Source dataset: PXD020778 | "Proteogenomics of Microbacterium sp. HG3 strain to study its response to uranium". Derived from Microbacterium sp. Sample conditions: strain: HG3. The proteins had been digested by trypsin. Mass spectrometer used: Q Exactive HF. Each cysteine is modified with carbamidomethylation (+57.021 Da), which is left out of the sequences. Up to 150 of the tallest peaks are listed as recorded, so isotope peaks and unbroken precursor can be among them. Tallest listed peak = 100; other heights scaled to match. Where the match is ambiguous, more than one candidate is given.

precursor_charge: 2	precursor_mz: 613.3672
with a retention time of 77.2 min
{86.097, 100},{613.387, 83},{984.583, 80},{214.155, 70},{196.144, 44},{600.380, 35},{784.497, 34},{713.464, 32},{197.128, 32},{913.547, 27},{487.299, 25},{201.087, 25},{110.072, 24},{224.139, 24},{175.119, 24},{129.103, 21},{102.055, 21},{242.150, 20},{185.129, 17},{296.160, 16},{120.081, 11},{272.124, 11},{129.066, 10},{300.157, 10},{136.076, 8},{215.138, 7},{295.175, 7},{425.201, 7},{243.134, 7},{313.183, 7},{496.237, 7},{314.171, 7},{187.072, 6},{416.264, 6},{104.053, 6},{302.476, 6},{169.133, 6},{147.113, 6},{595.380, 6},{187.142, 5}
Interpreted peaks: y1 at 175.119 | y4 at 416.264 | y5 at 487.299 | y6 at 600.380 | y7 at 713.464 | y8 at 784.497 | y9 at 913.547 | y10 at 984.583 | b2 at 242.150 | b3 at 313.183 | b2-H2O at 224.139 | b3-H2O at 295.175 | b3-NH3 at 296.160 | b4-NH3 at 425.201 | b5-NH3 at 496.237 | a2 at 214.155 | internal IA at 185.129 | internal AE at 201.087 | internal AEA at 272.124 | internal IAE at 314.171 | imm. L/I at 86.097 | imm. E at 102.055
Matches:
1) QIAEALLAVAAR: confident
Mods: none
Calculated monoisotopic mass: 1224.7190 Da
Precursor error: +0.7 ppm
Residues the ladder does not order: Q1-I2, V9-A11